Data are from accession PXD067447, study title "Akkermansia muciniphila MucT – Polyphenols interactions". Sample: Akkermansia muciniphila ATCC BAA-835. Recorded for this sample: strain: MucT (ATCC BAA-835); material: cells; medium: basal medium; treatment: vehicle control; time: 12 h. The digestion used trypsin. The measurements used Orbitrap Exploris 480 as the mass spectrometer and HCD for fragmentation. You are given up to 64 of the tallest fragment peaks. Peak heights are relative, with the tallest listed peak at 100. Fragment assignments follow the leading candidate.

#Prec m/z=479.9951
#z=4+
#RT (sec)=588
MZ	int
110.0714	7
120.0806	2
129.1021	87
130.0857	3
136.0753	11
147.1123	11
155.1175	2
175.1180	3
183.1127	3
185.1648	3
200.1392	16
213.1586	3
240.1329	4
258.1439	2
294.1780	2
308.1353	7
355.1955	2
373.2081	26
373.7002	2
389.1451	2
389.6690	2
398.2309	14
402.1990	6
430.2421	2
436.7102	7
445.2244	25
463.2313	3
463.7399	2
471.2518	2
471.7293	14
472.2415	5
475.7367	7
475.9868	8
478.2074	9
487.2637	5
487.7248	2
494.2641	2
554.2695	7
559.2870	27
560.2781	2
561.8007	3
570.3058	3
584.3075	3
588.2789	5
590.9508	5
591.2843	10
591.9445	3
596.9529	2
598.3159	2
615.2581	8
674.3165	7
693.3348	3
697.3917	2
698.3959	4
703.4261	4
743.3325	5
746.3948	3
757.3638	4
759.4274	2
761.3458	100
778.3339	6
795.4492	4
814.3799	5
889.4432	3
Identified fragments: 175.1180 = y1 +R | 478.2074 = y3 +C(+71.04)E | 615.2581 = y4 +H | 308.1353 = y4²⁺ | 778.3339 = y5 +Y | 389.6690 = y5²⁺ | 487.7248 = y7²⁺ +PV | 693.3348 = y11²⁺ | 757.3638 = y12²⁺ +Q | 554.2695 = y13³⁺ +F | 596.9529 = y14³⁺ +Q | 373.2081 = b6²⁺ | 570.3058 = b10²⁺ | 240.1329 = b2-NH3 | 120.0806 = b2-H2O²⁺ | 463.7399 = b8-NH3²⁺ | 561.8007 = b10-NH3²⁺ | 475.7367 = p-NH3⁴⁺ | 110.0714 = Imm-H | 136.0753 = Imm-Y | 475.9868 = p-NH3⁴⁺ M+1
Peptide: KQFQGRPTPVYHC(+71.04)ER [more likely than not]